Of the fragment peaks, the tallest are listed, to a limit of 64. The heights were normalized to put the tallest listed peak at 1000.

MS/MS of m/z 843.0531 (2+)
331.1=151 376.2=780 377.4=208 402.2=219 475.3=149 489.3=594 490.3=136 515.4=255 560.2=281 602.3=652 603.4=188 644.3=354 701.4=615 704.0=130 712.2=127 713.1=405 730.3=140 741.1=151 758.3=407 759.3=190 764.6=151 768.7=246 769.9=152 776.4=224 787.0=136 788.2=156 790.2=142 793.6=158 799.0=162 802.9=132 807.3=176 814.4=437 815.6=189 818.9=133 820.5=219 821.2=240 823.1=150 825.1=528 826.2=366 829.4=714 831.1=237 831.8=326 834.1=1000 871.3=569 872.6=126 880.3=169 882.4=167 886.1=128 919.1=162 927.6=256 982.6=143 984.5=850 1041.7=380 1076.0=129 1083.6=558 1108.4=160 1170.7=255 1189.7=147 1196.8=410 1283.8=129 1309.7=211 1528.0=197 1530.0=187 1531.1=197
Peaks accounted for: {"331.1": "b1", "376.2": "y1", "377.4": "y1 13C", "402.2": "b2", "489.3": "y2", "490.3": "y2 13C", "515.4": "b3", "602.3": "y3", "603.4": "y3 13C", "644.3": "b4", "701.4": "y4", "758.3": "b5", "759.3": "b5 13C", "814.4": "y5", "815.6": "y5 13C", "834.1": "p-H2O++", "871.3": "b6", "927.6": "y6", "984.5": "b7", "1041.7": "y7", "1083.6": "b8", "1170.7": "y8", "1283.8": "y9", "1309.7": "b10"}
Ranked matches:
#1 [TMT6plex]-TALENLIVLLK[TMT6plex]: very strong
Modified residues: a TMT 6/10/11-plex tag on the N-terminus and a TMT 6/10/11-plex tag on K11; Intensity explained: 53%; Bonds covered: 10 of 10; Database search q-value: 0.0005; Source protein: E3 ubiquitin-protein ligase HECTD1 (HECTD1, Q9ULT8); Residues: 891-901

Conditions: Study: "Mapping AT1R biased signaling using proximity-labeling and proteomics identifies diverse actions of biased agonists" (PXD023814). The sample was taken from Homo sapiens. Sample details: material: cells (streptavidin-enriched proximity-labeled proteins); genotype: doxycycline-inducible AT1R-APEX overexpression; extract: biotin-streptavidin enrichment; method: TMT multiplexed labeling, Orbitrap. Proteins were subjected to digestion with trypsin. MS2 fragmentation method: CID. Fragment tolerance: 0.5 m/z.